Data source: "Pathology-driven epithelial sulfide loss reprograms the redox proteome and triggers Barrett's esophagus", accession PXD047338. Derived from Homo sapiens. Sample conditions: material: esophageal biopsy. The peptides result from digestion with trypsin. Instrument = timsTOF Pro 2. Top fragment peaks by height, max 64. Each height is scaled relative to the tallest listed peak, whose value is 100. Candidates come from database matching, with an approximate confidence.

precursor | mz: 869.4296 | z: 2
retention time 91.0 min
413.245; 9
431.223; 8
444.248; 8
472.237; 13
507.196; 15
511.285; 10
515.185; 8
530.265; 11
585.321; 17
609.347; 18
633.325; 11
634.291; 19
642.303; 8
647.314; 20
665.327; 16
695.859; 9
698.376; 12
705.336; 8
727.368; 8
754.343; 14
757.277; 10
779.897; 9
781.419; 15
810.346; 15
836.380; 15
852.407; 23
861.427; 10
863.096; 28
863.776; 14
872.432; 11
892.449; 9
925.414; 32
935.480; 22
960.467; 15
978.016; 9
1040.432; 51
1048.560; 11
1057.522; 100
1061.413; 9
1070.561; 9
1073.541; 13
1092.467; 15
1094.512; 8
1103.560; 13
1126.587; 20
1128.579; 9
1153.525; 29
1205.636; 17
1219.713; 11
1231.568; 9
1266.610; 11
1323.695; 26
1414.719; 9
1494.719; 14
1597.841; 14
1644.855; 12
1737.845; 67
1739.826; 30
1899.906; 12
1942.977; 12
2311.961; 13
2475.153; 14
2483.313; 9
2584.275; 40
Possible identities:
1. LATDALLDGGSEAYWR (fairly high, 90%)
Modified residues: none
Molecular formula: C77H116N20O26
Calculated mass: 1736.8370 Da
Matched intensity: 20%
Bonds covered: 4 of 15
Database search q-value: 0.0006
Organism: Homo sapiens
Labelled peaks: 925.414 is y8; 1040.432 is y9; 1153.525 is y10; 1266.610 is y11; 472.237 is b5; 585.321 is b6; 1737.845 is prec